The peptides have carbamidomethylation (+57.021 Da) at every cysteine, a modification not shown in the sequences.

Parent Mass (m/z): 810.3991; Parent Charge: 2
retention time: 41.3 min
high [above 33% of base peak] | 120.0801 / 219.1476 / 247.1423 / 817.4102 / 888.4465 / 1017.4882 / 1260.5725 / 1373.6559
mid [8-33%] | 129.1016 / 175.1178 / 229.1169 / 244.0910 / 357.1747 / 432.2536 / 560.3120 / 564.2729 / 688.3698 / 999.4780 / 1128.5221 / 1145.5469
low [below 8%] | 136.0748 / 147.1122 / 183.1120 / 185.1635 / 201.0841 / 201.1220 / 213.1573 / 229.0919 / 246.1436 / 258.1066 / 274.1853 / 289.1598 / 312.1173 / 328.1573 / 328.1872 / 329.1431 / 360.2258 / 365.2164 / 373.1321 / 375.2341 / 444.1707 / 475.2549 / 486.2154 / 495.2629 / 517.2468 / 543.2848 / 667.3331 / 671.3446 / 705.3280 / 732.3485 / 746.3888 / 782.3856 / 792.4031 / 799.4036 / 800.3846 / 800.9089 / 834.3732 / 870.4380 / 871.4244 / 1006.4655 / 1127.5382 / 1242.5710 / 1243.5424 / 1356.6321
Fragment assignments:
120.0801 imm(F)
175.1178 y1
183.1120 internal TV-H2O
185.1635 internal VL-CO
201.0841 internal EA
201.1220 internal TV
213.1573 internal VL
219.1476 a2
229.1169 internal LD
244.0910 internal DQ
247.1423 b2
258.1066 internal QE
274.1853 y2
328.1872 internal VLD
329.1431 internal QEA
357.1747 internal LDQ
360.2258 b3
373.1321 internal DQE
375.2341 y3
432.2536 y4
444.1707 internal DQEA
475.2549 b4
486.2154 internal LDQE
543.2848 y5-NH3
560.3120 y5
564.2729 y10-H2O++
671.3446 y6-NH3
688.3698 y6
732.3485 b6
799.4036 y7-H2O
800.3846 y7-NH3
817.4102 y7
870.4380 y8-H2O
871.4244 y8-NH3
888.4465 y8
999.4780 y9-H2O
1017.4882 y9
1127.5382 y10-H2O
1128.5221 y10-NH3
1145.5469 y10
1242.5710 y11-H2O
1243.5424 y11-NH3
1260.5725 y11
1356.6321 y12-NH3
1373.6559 y12
Peptide call: FVLDQEAEQQGTVR
P(correct): 90%
PTMs: none
Elemental formula: C69H110N20O25
Backbone bonds with an ion: 12 of 13
Measured neutral mass: 1618.784 Da
Order taken from the database: F1-V2

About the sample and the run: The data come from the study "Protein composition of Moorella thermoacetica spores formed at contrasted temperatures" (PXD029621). organism=Moorella thermoacetica ATCC 39073. Experimental condition: strain: ATCC 39073; material: spores; treatment: sporulation at 55 °C; medium: meat liver agar; extract: total spore protein extract. Cleavage enzyme: trypsin. Precursors were fragmented using HCD; instrument: Exactive Plus.